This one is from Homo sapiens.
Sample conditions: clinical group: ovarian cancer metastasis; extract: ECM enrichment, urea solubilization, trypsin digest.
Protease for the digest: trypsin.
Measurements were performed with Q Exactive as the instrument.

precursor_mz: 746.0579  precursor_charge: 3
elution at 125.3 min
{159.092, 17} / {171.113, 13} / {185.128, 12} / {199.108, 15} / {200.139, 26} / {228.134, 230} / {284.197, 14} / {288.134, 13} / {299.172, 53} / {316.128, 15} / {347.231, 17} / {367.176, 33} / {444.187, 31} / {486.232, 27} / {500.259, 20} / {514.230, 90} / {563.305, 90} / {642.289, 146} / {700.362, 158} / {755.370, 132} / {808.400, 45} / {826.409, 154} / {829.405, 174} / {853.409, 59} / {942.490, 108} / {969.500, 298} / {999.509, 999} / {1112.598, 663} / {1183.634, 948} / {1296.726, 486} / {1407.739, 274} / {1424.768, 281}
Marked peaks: 347.231 [y3], 563.305 [y5], 700.362 [y6], 829.405 [y7], 942.490 [y8], 999.509 [y9], 500.259 [y9(2+)], 1112.598 [y10], 1183.634 [y11], 1296.726 [y12], 1424.768 [y13], 969.500 [y17(2+)], 228.134 [b2], 299.172 [b3], 200.139 [a2], 171.113 [internal LG], 185.128 [internal LA], 199.108 [internal PT], 284.197 [internal LGL], 288.134 [internal TW], 316.128 [internal WE], 444.187 [internal WEQ], 514.230 [internal PTWE], 642.289 [internal PTWEQ], 755.370 [internal PTWEQL], 159.092 [imm W]
Assignment: (+43.01)-ALAPTWEQLALGLEHSETVK (more likely than not, 80%) or something unlisted (less likely, 20%)
Observed mass: 2235.152 Da